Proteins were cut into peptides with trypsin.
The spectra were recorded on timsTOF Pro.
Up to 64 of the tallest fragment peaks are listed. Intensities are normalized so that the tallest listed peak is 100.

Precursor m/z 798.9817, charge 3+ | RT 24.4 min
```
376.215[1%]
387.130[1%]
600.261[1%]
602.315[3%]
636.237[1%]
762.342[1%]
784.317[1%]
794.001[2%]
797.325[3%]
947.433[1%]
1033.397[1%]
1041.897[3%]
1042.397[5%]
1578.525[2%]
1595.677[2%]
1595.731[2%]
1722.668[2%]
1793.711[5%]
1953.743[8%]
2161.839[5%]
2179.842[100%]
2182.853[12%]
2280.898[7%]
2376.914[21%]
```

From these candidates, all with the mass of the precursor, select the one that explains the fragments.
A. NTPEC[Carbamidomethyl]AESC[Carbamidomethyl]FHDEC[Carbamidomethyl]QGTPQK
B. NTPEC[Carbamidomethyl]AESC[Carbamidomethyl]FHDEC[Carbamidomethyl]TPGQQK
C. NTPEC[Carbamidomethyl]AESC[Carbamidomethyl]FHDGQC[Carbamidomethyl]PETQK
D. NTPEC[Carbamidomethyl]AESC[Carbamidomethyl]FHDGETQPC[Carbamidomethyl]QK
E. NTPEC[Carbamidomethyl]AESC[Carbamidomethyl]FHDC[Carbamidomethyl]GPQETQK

Selected: C, NTPEC[Carbamidomethyl]AESC[Carbamidomethyl]FHDGQC[Carbamidomethyl]PETQK. Per candidate, the matched b and y ions number 9 for A, 9 for B, 12 for C, 9 for D and 10 for E.

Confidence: 99%
Labelled peaks: 2179.842 = y18, 1953.743 = y16, 2280.898 = y19, 2161.839 = y18-H2O, 1793.711 = y15, 1042.397 = y17^2 13C, 602.315 = y5, 797.325 = y13^2, 1041.897 = y17^2, 1722.668 = y14, 947.433 = y8, 1033.397 = y17-NH3^2, 387.130 = internal-PEC[Carbamidomethyl], 600.261 = y10^2, 762.342 = y6, 376.215 = y3